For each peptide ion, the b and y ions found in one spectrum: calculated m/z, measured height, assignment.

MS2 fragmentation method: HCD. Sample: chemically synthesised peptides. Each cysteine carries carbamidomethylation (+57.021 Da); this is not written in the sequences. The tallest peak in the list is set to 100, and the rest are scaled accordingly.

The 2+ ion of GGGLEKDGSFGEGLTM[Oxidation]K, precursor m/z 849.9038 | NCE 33
147.113	43	y1
172.072	20	b3
285.156	67	b4
294.148	97	y2
395.196	100	y3
414.198	57	b5
508.280	3	y4
542.293	23	b6
565.301	53	y5
596.267	17	b13++
643.308	40	y12++
657.320	83	b7
694.344	23	y6
703.333	20	b15++
707.830	17	y13++
714.342	23	b8
751.365	43	y7
764.372	7	y14++
792.882	7	y15++
801.374	30	b9
821.393	7	y16++
898.434	30	y8
948.442	27	b10
985.466	17	y9
1005.464	17	b11
1042.487	57	y10
1134.506	47	b12
1157.514	90	y11
1191.528	43	b13
1285.609	40	y12
1304.612	33	b14
1405.659	20	b15
1414.652	17	y13

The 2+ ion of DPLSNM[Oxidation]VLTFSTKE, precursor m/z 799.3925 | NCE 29
148.060	10	y1
213.087	100	b2
276.155	64	y2
326.171	87	b3
377.203	34	y3
413.203	43	b4
464.235	90	y4
527.246	10	b5
536.273	2	y9++
593.295	8	y10++
611.304	65	y5
636.811	2	y11++
674.281	36	b6
693.353	9	y12++
712.351	95	y6
725.866	5	b13++
741.879	44	y13++
773.350	42	b7
825.435	69	y7
886.434	24	b8
924.504	34	y8
987.482	10	b9
1071.539	24	y9
1134.550	10	b10
1185.582	38	y10
1221.582	4	b11
1272.614	71	y11
1385.698	11	y12

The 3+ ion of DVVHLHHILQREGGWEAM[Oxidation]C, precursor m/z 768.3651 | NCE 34
179.048	100	y1
215.103	20	b2
314.171	3	b3
326.084	39	y2
397.121	6	y3
419.720	12	b7++
451.230	47	b4
476.262	5	b8++
532.804	1	b9++
564.314	29	b5
674.883	2	b11++
701.373	19	b6
739.405	4	b12++
767.916	3	b13++
796.426	11	b14++
838.432	13	b7
889.466	14	b15++
951.516	4	b8
953.987	41	b16++
989.506	20	b17++
1063.023	3	b18++
1064.600	2	b9
1192.659	1	b10

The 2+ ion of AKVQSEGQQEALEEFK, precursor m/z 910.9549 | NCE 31
147.113	29	y1
200.139	100	b2
294.181	86	y2
299.208	64	b3
423.224	43	y3
427.266	29	b4
514.298	14	b5
552.266	57	y4
578.783	7	b11++
643.341	21	b6
665.350	36	y5
700.362	14	b7
736.388	43	y6
761.855	7	y13++
811.389	21	y14++
828.421	14	b8
865.430	29	y7
875.436	21	y15++
956.480	7	b9
993.489	21	y8
1085.522	21	b10
1121.547	14	y9
1156.559	21	b11
1178.569	64	y10
1269.643	14	b12
1307.611	43	y11
1394.643	79	y12
1398.686	14	b13
1522.702	36	y13
1527.729	14	b14
1621.770	29	y14

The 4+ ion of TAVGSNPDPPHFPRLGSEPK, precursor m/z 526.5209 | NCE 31
147.113	6	y1
173.092	29	b2
244.166	18	y2
272.160	3	b3
329.182	1	b4
389.880	2	y10+++
422.231	2	y11+++
454.582	21	y12+++
515.788	2	y9++
525.276	14	y14+++
530.257	3	b6
563.290	3	y15+++
584.317	12	y10++
592.301	1	y16+++
611.308	4	y17+++
632.844	14	y11++
644.331	2	y18+++
681.370	100	y12++
738.883	2	y13++
787.410	13	y14++
844.431	3	y15++
883.500	4	y8
887.947	1	y16++
916.458	2	y17++
1030.568	2	y9
1167.627	1	y10
1264.680	1	y11

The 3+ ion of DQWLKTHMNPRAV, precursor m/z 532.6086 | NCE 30
118.086	5	y1
189.123	2	y2
244.093	47	b2
344.184	2	y6++
412.713	8	y7++
430.172	8	b3
442.277	25	y4
455.233	8	b7++
463.237	14	y8++
520.753	1	b8++
527.285	47	y9++
543.256	2	b4
556.320	23	y5
577.774	4	b9++
583.827	45	y10++
676.866	100	y11++
687.361	23	y6
740.896	1	y12++
772.399	2	b6
824.420	8	y7
909.458	3	b7
925.467	10	y8
1053.562	2	y9